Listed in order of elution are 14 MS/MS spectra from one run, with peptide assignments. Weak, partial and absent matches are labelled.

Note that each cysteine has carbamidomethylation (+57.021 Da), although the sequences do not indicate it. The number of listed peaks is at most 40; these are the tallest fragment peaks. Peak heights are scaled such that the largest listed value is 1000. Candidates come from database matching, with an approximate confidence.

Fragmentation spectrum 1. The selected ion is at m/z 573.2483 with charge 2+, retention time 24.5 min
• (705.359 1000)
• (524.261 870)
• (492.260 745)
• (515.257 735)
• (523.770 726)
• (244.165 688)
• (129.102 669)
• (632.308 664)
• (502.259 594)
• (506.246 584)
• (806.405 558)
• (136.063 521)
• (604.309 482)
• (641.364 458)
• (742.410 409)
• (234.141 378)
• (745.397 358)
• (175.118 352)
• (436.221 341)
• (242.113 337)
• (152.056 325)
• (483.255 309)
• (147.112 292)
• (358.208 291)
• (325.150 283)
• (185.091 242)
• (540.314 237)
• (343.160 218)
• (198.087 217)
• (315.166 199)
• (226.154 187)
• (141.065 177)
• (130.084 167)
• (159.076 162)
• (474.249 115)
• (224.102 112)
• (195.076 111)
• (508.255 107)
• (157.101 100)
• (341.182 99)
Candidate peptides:
- SAT(ph)TTVM(ox)NPK: 0.55
- S(ph)ATTTVM(ox)NPK: 0.45
Organism: Homo sapiens
Annotation for the leading candidate: 147.11 [y1]; 244.17 [y2]; 358.21 [y3]; 604.31 [y5]; 705.36 [y6]; 806.41 [y7]; 159.08 [b2]; 129.10 [y1-18]; 130.08 [y1-17]; 226.15 [y2-18]; 341.18 [y3-17]; 540.31 [y5-64]; 742.41 [y7-64]; 141.07 [b2-18]; 242.11 [b3-98]; 343.16 [b4-98]; 524.26 [precursor-98(2+)]

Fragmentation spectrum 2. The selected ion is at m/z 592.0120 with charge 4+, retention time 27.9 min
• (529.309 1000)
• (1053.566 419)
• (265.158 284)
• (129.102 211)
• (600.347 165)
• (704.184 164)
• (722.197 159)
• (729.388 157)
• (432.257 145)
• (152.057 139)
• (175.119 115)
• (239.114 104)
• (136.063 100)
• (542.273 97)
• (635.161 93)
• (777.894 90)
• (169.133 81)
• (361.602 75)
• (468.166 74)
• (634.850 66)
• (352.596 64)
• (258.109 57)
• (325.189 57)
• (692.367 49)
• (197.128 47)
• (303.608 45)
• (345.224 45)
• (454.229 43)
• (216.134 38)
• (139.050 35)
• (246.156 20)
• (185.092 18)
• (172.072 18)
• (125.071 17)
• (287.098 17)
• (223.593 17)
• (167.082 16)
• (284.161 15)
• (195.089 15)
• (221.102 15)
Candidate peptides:
- HTS(ph)CSSAGNDSKPVQEAPSVAR: 0.80
- HTSCS(ph)SAGNDSKPVQEAPSVAR: 0.05
Organism: Homo sapiens
Annotation for the leading candidate: 175.12 [y1]; 246.16 [y2]; 345.22 [y3]; 432.26 [y4]; 529.31 [y5]; 265.16 [y5(2+)]; 600.35 [y6]; 729.39 [y7]; 1053.57 [y10]; 634.85 [y12(2+)]; 692.37 [y13(2+)]; 777.89 [y15(2+)]; 239.11 [b2]; 221.10 [b2-18]; 468.17 [b4-98]; 635.16 [b5-18]; 722.20 [b6-18]; 361.60 [b6-18(2+)]; 167.08 [int PS-18]; 169.13 [int PV-28]; 172.07 [int GN]; 185.09 [int PS]; 197.13 [int PV]; 216.13 [int SK]; 258.11 [int QE]; 284.16 [int PSV]; 287.10 [int GND]; 325.19 [int PVQ]; 454.23 [int PVQE]

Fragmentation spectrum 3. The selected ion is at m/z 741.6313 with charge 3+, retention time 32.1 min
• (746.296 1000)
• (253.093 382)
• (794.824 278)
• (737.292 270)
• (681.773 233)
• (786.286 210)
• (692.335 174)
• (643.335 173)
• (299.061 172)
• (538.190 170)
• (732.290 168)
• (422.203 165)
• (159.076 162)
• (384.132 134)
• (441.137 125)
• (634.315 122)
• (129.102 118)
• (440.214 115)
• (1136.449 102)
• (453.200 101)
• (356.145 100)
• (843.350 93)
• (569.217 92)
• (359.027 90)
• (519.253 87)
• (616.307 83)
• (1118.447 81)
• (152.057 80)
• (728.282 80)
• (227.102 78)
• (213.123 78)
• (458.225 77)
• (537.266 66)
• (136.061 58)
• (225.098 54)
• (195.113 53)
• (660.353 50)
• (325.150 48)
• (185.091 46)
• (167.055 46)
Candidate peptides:
- DHMNASAQGHSPEEPPPPSS(ph)A: 0.75
- DHMNASAQGHSPEEPPPPS(ph)SA: 0.20
Organism: Homo sapiens
Annotation for the leading candidate: 441.14 [y4]; 538.19 [y5]; 732.29 [y7]; 253.09 [b2]; 384.13 [b3]; 569.22 [b5]; 1136.45 [b11]; 681.77 [b13(2+)]; 746.30 [b14(2+)]; 794.82 [b15(2+)]; 843.35 [b16(2+)]; 159.08 [y2-98]; 440.21 [y5-98]; 537.27 [y6-98]; 634.32 [y7-98]; 1118.45 [b11-18]; 737.29 [b14-18(2+)]; 225.10 [a2]; 185.09 [int SP]; 195.11 [int PP]; 227.10 [int PE]; 356.15 [int PEE]; 453.20 [int PEEP]

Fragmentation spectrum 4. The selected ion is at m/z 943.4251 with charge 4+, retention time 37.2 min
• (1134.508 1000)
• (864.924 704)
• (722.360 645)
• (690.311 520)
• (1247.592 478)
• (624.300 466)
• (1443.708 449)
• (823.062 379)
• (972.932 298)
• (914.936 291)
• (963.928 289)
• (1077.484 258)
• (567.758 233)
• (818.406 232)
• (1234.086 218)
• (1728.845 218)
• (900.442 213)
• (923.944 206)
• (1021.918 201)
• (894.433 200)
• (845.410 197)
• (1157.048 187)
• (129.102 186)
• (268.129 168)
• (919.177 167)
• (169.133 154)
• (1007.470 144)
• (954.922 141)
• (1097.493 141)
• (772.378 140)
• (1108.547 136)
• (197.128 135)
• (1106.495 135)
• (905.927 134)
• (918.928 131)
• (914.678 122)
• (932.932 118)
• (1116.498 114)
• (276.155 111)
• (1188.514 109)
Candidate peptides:
- KTSIKS(ph)HMSGS(ph)PGPGGSNTAPSTPVIGGSDKPGMEEK: 0.20
- KTSIKSHMS(ph)GS(ph)PGPGGSNTAPSTPVIGGSDKPGMEEK: 0.20
- KTS(ph)IKSHMSGS(ph)PGPGGSNTAPSTPVIGGSDKPGMEEK: 0.20
- KT(ph)SIKSHMSGS(ph)PGPGGSNTAPSTPVIGGSDKPGMEEK: 0.10
Annotation for the leading candidate: 276.16 [y2]; 690.31 [y6]; 818.41 [y7]; 1077.48 [y10]; 1134.51 [y11]; 567.76 [y11(2+)]; 1247.59 [y12]; 624.30 [y12(2+)]; 1443.71 [y14]; 722.36 [y14(2+)]; 1728.85 [y17]; 864.92 [y17(2+)]; 900.44 [y18(2+)]; 1157.05 [y24(2+)]; 1234.09 [y26(2+)]; 823.06 [y26(3+)]; 1021.92 [b20(2+)]; 129.10 [y1-18]; 1116.50 [y11-18]; 972.93 [b20-98(2+)]; 918.93 [precursor-98(4+)]; 169.13 [int PV-28]; 197.13 [int PV]; 919.18 [precursor-98(4+) iso1]

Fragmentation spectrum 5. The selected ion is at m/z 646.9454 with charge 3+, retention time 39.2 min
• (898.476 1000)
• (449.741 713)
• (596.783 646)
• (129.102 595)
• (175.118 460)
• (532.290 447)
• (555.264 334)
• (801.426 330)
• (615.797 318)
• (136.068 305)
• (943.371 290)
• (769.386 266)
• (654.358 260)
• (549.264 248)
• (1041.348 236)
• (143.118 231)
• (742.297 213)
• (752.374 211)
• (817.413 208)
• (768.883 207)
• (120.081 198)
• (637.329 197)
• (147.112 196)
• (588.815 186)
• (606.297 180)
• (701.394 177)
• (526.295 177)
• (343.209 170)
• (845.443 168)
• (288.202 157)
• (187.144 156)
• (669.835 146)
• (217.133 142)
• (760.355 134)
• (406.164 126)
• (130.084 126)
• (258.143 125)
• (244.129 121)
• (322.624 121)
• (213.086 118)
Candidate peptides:
- KDEES(ph)GGGSNPFQHLEK: 0.60
- KDEESGGGS(ph)NPFQHLEK: 0.30
Organism: Homo sapiens
Annotation for the leading candidate: 147.11 [y1]; 526.30 [y4]; 654.36 [y5]; 801.43 [y6]; 898.48 [y7]; 449.74 [y7(2+)]; 244.13 [b2]; 1041.35 [b10]; 129.10 [y1-18]; 258.14 [y2-18]; 637.33 [y5-17]; 742.30 [b8-98]; 943.37 [b10-98]; 752.37 [int PFQHLE]; 120.08 [imm. F]

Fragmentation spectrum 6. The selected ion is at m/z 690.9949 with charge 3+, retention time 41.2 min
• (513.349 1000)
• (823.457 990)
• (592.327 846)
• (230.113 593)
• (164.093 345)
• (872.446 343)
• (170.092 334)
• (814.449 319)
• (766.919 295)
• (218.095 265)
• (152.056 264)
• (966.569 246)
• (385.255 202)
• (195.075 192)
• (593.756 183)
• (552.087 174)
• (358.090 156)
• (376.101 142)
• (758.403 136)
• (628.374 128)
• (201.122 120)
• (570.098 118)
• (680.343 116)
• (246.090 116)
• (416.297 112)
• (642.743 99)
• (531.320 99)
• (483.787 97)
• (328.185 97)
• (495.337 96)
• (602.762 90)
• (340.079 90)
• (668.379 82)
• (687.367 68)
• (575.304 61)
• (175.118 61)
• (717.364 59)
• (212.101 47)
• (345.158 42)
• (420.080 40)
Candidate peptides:
- TQLS(ph)QGRSS(ph)PQLDPLRK: 0.75
- TQLS(ph)QGRS(ph)SPQLDPLRK: 0.15
Organism: Homo sapiens
Annotation for the leading candidate: 416.30 [y3]; 513.35 [y4]; 628.37 [y5]; 966.57 [y8]; 483.79 [y8(2+)]; 717.36 [y12(2+)]; 230.11 [b2]; 495.34 [y4-18]; 680.34 [y11-17(2+)]; 668.38 [y12-98(2+)]; 872.45 [y15-98(2+)]; 212.10 [b2-18]

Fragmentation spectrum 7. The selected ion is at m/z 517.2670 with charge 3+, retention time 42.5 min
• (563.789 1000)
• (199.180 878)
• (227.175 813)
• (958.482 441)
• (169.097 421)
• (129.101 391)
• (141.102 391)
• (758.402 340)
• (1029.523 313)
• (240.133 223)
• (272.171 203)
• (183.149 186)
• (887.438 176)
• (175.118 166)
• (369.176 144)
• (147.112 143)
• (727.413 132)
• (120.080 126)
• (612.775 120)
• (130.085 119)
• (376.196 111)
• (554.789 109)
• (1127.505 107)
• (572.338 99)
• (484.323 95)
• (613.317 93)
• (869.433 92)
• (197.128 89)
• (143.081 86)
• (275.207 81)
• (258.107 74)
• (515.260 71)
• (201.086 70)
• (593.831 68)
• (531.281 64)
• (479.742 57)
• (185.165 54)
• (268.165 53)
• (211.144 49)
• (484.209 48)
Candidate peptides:
- LLVPAAEGEDS(ph)LKK: 0.99
Theoretical neutral mass: 1548.7800 Da | Organism: Homo sapiens | Order not fixed by the main ion series: A5-L12
Annotation: 147.11 [y1]; 275.21 [y2]; 1127.51 [y10]; 612.78 [y11(2+)]; 227.18 [b2]; 129.10 [y1-18]; 130.09 [y1-17]; 572.34 [y5-98]; 758.40 [y7-98]; 887.44 [y8-98]; 484.21 [y8-18(2+)]; 958.48 [y9-98]; 479.74 [y9-98(2+)]; 1029.52 [y10-98]; 515.26 [y10-98(2+)]; 563.79 [y11-98(2+)]; 613.32 [y12-98(2+)]; 199.18 [a2]; 141.10 [int PA-28]; 143.08 [int AA]; 169.10 [int PA]; 197.13 [int VP]; 201.09 [int AE]; 240.13 [int PAA]; 258.11 [int AEG]; 268.17 [int VPA]; 369.18 [int PAAE]

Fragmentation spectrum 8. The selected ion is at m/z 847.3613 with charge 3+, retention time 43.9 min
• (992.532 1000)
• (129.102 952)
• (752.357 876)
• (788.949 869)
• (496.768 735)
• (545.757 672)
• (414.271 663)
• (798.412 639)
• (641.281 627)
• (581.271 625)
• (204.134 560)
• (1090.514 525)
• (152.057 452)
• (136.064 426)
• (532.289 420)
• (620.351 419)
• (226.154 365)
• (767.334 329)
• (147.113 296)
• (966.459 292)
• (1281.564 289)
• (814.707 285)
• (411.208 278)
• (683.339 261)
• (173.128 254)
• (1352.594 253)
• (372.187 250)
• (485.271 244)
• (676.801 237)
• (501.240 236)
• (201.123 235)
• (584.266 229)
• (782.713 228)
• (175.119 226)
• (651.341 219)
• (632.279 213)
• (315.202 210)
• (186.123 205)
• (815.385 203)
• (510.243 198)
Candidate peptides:
- KPGDGEVS(ph)PSTEDAPFQHS(ph)PLGK: 0.85
- KPGDGEVSPS(ph)TEDAPFQHS(ph)PLGK: 0.05
- KPGDGEVSPST(ph)EDAPFQHS(ph)PLGK: 0.05
Theoretical neutral mass: 2539.0669 Da | Organism: Homo sapiens | Order not fixed by the main ion series: K1-P2, G3-E6, S8-A14, P15-H18, P20-L21
Annotation for the leading candidate: 147.11 [y1]; 204.13 [y2]; 414.27 [y4]; 581.27 [y5]; 1090.51 [y9]; 545.76 [y9(2+)]; 226.15 [b2]; 584.27 [b6]; 683.34 [b7]; 129.10 [y1-18]; 186.12 [y2-18]; 620.35 [y6-98]; 992.53 [y9-98]; 496.77 [y9-98(2+)]; 532.29 [y10-98(2+)]; 752.36 [b8-98]; 1281.56 [b13-98]; 641.28 [b13-98(2+)]; 1352.59 [b14-98]; 676.80 [b14-98(2+)]; 814.71 [precursor-98(3+)]; 510.24 [int PFQH]

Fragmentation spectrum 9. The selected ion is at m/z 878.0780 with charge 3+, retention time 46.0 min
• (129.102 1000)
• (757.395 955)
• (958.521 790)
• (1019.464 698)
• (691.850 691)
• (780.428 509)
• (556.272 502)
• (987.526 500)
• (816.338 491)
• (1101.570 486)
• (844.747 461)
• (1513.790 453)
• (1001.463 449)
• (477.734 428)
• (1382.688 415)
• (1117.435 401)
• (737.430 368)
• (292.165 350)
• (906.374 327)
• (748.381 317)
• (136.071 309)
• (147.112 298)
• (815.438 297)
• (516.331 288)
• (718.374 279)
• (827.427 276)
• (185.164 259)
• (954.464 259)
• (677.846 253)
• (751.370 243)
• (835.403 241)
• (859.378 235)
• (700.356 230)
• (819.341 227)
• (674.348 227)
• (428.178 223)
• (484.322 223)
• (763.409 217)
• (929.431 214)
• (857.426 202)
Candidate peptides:
- VLFRPSDTANSSNQDALSSNTS(ph)LK: 0.35
- VLFRPSDTANSSNQDALSSNT(ph)SLK: 0.25
- VLFRPSDTANSSNQDALSS(ph)NTSLK: 0.15
- VLFRPSDTANSSNQDALS(ph)SNTSLK: 0.10
Organism: Homo sapiens
Annotation for the leading candidate: 147.11 [y1]; 816.34 [y7]; 929.43 [y8]; 516.33 [b4]; 815.44 [b7]; 987.53 [b9]; 1101.57 [b10]; 129.10 [y1-18]; 718.37 [y7-98]; 185.16 [a2]

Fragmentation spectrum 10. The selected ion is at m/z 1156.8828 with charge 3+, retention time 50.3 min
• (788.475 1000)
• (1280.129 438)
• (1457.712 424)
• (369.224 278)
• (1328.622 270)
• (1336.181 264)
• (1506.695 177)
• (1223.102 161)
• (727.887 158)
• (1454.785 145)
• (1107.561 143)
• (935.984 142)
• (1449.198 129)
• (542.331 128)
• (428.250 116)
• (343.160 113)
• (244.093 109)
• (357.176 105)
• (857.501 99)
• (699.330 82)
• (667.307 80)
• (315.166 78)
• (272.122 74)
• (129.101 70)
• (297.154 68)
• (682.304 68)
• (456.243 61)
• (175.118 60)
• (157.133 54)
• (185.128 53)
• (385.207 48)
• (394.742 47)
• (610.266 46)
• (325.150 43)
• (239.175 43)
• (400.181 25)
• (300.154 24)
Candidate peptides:
- IADGVNEINTENMVSSIEPEKQDS(ph)PPPKPPR: 0.90
Theoretical neutral mass: 3467.6280 Da | Organism: Homo sapiens | Order not fixed by the main ion series: I1-A2, N6-E7, I8-S24, P25-K28
Annotation: 175.12 [y1]; 369.22 [y3]; 788.48 [y7]; 394.74 [y7(2+)]; 185.13 [b2]; 300.15 [b3]; 357.18 [b4]; 456.24 [b5]; 699.33 [b7]; 857.50 [y8-98]; 727.89 [y13-98(2+)]; 935.98 [y17-98(2+)]; 1223.10 [y22-98(2+)]; 1280.13 [y23-98(2+)]; 682.30 [b7-17]; 157.13 [a2]; 428.25 [a5]; 244.09 [int NE]; 272.12 [int DGV]; 325.15 [int VNE-18]; 343.16 [int VNE]; 400.18 [int GVNE]

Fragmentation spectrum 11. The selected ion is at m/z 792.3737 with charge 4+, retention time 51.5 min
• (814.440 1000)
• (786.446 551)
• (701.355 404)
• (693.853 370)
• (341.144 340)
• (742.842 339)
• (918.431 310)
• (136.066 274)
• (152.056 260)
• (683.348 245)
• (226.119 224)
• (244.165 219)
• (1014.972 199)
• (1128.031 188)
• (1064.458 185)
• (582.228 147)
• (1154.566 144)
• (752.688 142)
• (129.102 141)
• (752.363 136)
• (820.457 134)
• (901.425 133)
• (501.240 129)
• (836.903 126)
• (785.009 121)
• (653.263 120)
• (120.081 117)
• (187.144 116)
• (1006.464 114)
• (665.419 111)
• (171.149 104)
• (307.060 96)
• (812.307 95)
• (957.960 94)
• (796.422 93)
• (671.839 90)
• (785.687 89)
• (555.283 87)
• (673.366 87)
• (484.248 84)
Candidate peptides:
- RSQELSLPQDLEDTQLSDKGCLAGGGS(ph)PK: 0.90
Theoretical neutral mass: 3165.4649 Da | Organism: Homo sapiens | Order not fixed by the main ion series: R1-E4, L5-S6, P8-Q9, L11-L22, G24-S27, P28-K29
Annotation: 244.17 [y2]; 582.23 [y6]; 653.26 [y7]; 1064.46 [y20(2+)]; 785.01 [y22(3+)]; 501.24 [b4]; 701.36 [b6]; 814.44 [b7]; 1154.57 [b10]; 129.10 [y1-18]; 484.25 [y6-98]; 555.28 [y7-98]; 836.90 [y17-98(2+)]; 901.43 [y18-98(2+)]; 957.96 [y19-98(2+)]; 1128.03 [y22-98(2+)]; 683.35 [b6-18]; 796.42 [b7-18]; 786.45 [a7]; 226.12 [int PQ]; 341.14 [int PQD]

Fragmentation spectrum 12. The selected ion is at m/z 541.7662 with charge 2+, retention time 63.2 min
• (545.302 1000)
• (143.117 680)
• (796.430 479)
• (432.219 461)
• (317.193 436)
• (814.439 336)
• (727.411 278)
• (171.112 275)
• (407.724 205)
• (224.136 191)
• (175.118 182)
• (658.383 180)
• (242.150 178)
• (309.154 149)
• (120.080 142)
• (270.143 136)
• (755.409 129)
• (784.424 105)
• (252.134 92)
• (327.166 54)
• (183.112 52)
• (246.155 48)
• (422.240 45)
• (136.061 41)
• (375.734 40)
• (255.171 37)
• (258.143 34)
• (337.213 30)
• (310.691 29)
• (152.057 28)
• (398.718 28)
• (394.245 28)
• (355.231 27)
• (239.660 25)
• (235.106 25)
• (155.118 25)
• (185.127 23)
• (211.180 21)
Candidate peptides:
- GLSS(ph)ILDAAR: 0.98
Theoretical neutral mass: 1081.5169 Da | Organism: Homo sapiens | Order not fixed by the main ion series: G1-L2
Annotation: 175.12 [y1]; 246.16 [y2]; 317.19 [y3]; 432.22 [y4]; 545.30 [y5]; 658.38 [y6]; 171.11 [b2]; 258.14 [b3]; 727.41 [y7-98]; 814.44 [y8-98]; 407.72 [y8-98(2+)]; 327.17 [b4-98]; 143.12 [a2]

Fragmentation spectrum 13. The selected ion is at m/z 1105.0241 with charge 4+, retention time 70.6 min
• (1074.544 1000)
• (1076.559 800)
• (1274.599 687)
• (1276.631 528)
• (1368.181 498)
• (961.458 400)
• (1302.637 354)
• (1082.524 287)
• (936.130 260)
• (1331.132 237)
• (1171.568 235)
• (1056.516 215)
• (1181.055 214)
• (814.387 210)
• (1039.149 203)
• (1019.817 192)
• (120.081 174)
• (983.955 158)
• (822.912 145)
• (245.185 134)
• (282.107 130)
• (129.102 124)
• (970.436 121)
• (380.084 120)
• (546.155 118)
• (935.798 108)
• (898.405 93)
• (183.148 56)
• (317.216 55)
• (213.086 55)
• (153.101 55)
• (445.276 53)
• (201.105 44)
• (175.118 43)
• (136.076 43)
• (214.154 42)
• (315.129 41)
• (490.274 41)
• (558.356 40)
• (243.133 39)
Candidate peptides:
- KELENAEFIPMPDS(ph)PSPLSAAFSESEKDTLPYEELQGLK: 0.65
- KELENAEFIPMPDSPS(ph)PLSAAFSESEKDTLPYEELQGLK: 0.20
Organism: Homo sapiens
Annotation for the leading candidate: 317.22 [y3]; 445.28 [y4]; 558.36 [y5]; 1076.56 [y9]; 1171.57 [y21(2+)]; 1276.63 [y23(2+)]; 1039.15 [y28(3+)]; 814.39 [b7]; 961.46 [b8]; 1074.54 [b9]; 1302.64 [b11]; 129.10 [y1-18]; 822.91 [y14-18(2+)]; 1056.52 [b9-18]; 213.09 [int PD]; 243.13 [int EL]; 315.13 [int ENA]; 380.08 [int PDS(ph)]; 120.08 [imm. F]; 136.08 [imm. Y]

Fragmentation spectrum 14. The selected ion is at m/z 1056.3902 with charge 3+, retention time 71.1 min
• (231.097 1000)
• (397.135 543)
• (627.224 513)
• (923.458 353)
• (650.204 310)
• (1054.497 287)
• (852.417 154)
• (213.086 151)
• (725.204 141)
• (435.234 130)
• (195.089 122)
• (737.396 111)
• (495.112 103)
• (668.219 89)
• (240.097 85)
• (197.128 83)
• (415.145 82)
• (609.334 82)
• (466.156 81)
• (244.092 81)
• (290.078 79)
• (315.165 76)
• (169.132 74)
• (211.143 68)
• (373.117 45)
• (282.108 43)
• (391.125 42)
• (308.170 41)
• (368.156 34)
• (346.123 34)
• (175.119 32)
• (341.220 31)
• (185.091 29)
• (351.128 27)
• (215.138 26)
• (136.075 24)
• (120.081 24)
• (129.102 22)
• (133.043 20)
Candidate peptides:
- GHLTSLQDAMCETMEQQLS(ph)SDPDS(ph)DPD: 0.55
- GHLTSLQDAMCET(ph)MEQQLSSDPDS(ph)DPD: 0.20
- GHLTSLQDAMCETMEQQLSS(ph)DPDS(ph)DPD: 0.15
Organism: Homo sapiens
Annotation for the leading candidate: 231.10 [y2]; 346.12 [y3]; 725.20 [y6]; 195.09 [b2]; 308.17 [b3]; 609.33 [b6]; 737.40 [b7]; 852.42 [b8]; 923.46 [b9]; 1054.50 [b10]; 213.09 [y2-18]; 415.15 [y4-98]; 495.11 [y4-18]; 627.22 [y6-98]; 197.13 [int LT-18]; 215.14 [int LT]; 244.09 [int QD]; 290.08 [int CE]; 373.12 [int CET-18]; 391.13 [int CET]; 133.04 [imm. C(cam)]

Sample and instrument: This sample is of Homo sapiens origin. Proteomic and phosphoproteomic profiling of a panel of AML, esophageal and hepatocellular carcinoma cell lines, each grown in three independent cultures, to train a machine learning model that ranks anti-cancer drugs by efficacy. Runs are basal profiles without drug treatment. Recorded for this sample: material: cancer cell line. The proteins had been digested by trypsin. Note that the instrument was Q Exactive Plus.